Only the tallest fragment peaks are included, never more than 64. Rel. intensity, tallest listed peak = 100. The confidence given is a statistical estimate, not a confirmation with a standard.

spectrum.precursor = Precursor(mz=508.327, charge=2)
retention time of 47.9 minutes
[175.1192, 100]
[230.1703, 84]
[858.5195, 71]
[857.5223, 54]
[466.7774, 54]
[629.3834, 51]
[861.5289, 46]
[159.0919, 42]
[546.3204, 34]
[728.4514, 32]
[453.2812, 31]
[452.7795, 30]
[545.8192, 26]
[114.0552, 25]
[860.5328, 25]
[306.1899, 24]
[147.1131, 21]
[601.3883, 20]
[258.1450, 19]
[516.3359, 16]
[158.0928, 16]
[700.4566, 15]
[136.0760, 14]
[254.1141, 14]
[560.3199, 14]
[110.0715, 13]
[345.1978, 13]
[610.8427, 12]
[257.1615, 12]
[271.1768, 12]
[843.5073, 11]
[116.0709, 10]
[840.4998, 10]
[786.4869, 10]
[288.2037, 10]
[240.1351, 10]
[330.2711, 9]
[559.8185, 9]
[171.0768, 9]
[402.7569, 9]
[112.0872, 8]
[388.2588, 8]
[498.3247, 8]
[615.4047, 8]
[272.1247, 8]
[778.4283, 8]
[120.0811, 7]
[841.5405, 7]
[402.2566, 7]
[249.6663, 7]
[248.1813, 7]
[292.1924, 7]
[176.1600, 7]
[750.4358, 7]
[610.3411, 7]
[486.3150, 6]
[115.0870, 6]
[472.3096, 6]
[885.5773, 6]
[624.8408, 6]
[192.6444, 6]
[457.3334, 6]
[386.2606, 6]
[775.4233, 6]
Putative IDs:
- (+42.01)-AGTK(+229.16)VLR (0.99)
PTMs: acetylation on the N-terminus and a TMT 6/10/11-plex tag on K4; Chemical formula: C42[13C]4H83N12[15N]O12; Theoretical neutral mass: 1014.6389 Da; Matched intensity: 39%
Ion assignments: 112.0872 -> immonium R-NH3 | 114.0552 -> b1 | 158.0928 -> y1-NH3 | 171.0768 -> b2 | 175.1192 -> y1 | 230.1703 -> tag ion | 254.1141 -> b3-H2O | 271.1768 -> y2-NH3 | 272.1247 -> b3 | 288.2037 -> y2 | 306.1899 -> b4-H2O(2+) | 498.3247 -> int GTK(+229.16)-H2O | 516.3359 -> int GTK(+229.16) | 601.3883 -> a4 | 615.4047 -> int GTK(+229.16)V | 629.3834 -> b4 | 700.4566 -> a5 | 728.4514 -> b5 | 841.5405 -> b6 | 885.5773 -> y6-NH3

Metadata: Derived from Drosophila melanogaster. Sample conditions: extract: iPOND streptavidin pull-down of EdU-labelled nascent chromatin; multiplexed conditions: EdU pulse and thymidine chase replicates. The enzyme used for digestion was trypsin. Frag. method: HCD.